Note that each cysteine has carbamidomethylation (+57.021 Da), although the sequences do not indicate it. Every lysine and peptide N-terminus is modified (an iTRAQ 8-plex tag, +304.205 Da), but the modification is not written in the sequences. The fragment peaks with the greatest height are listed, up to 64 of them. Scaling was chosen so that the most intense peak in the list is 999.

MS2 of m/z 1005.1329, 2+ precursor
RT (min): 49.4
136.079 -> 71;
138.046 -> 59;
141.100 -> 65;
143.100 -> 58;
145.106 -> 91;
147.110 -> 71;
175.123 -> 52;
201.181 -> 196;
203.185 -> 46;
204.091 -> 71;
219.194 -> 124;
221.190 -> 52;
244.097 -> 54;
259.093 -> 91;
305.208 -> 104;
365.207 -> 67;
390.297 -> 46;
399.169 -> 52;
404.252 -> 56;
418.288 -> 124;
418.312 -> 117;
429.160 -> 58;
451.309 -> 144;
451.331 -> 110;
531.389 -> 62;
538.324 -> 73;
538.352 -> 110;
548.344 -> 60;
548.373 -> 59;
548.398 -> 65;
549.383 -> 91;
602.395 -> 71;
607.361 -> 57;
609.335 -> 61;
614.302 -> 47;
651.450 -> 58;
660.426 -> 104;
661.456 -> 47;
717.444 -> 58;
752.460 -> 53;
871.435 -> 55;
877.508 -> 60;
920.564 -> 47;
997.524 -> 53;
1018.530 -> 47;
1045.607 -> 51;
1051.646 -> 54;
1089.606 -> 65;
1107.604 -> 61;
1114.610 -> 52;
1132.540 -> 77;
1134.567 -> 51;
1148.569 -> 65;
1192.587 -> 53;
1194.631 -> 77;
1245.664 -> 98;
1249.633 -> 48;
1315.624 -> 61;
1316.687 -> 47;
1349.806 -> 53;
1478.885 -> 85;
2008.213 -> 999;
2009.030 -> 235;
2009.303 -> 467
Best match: LLEGLQSSLIISK 90%
PTMs: only the fixed ones | Elemental formula: C77[13C]14H161N21[15N]2O26 | Monoisotopic mass: 2008.2394 Da | Precursor error: +5.9 ppm | Intensity explained: 10% | Bonds covered: 6 of 12 | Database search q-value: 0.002 | Precursor neutral mass: 2008.251 Da | Order taken from the database: L1-L2, L5-Q6, S8-I11, S12-K13
Ion assignments:
136.079 -> 71 (unassigned);
138.046 -> 59 (unassigned);
141.100 -> 65 (unassigned);
143.100 -> 58 (unassigned);
145.106 -> 91 (unassigned);
147.110 -> 71 (unassigned);
175.123 -> 52 (unassigned);
201.181 -> 196 (unassigned);
203.185 -> 46 (unassigned);
204.091 -> 71 (unassigned);
219.194 -> 124 (unassigned);
221.190 -> 52 (unassigned);
244.097 -> 54 (unassigned);
259.093 -> 91 (unassigned);
305.208 -> 104 (unassigned);
365.207 -> 67 (unassigned);
390.297 -> 46 (a1);
399.169 -> 52 (unassigned);
404.252 -> 56 (unassigned);
418.288 -> 124 (unassigned);
418.312 -> 117 (unassigned);
429.160 -> 58 (unassigned);
451.309 -> 144 (unassigned);
451.331 -> 110 (unassigned);
531.389 -> 62 (b2);
538.324 -> 73 (unassigned);
538.352 -> 110 (y2);
548.344 -> 60 (unassigned);
548.373 -> 59 (unassigned);
548.398 -> 65 (unassigned);
549.383 -> 91 (unassigned);
602.395 -> 71 (unassigned);
607.361 -> 57 (unassigned);
609.335 -> 61 (unassigned);
614.302 -> 47 (unassigned);
651.450 -> 58 (unassigned);
660.426 -> 104 (b3);
661.456 -> 47 (unassigned);
717.444 -> 58 (b4);
752.460 -> 53 (unassigned);
871.435 -> 55 (unassigned);
877.508 -> 60 (unassigned);
920.564 -> 47 (unassigned);
997.524 -> 53 (unassigned);
1018.530 -> 47 (unassigned);
1045.607 -> 51 (b7);
1051.646 -> 54 (y7);
1089.606 -> 65 (unassigned);
1107.604 -> 61 (unassigned);
1114.610 -> 52 (unassigned);
1132.540 -> 77 (unassigned);
1134.567 -> 51 (unassigned);
1148.569 -> 65 (unassigned);
1192.587 -> 53 (unassigned);
1194.631 -> 77 (unassigned);
1245.664 -> 98 (unassigned);
1249.633 -> 48 (unassigned);
1315.624 -> 61 (unassigned);
1316.687 -> 47 (unassigned);
1349.806 -> 53 (y10);
1478.885 -> 85 (y11);
2008.213 -> 999 (unassigned);
2009.030 -> 235 (unassigned);
2009.303 -> 467 (unassigned)

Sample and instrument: Sample from Arachis hypogaea. The digesting enzyme was trypsin. The mass spectrometer was TripleTOF 5600.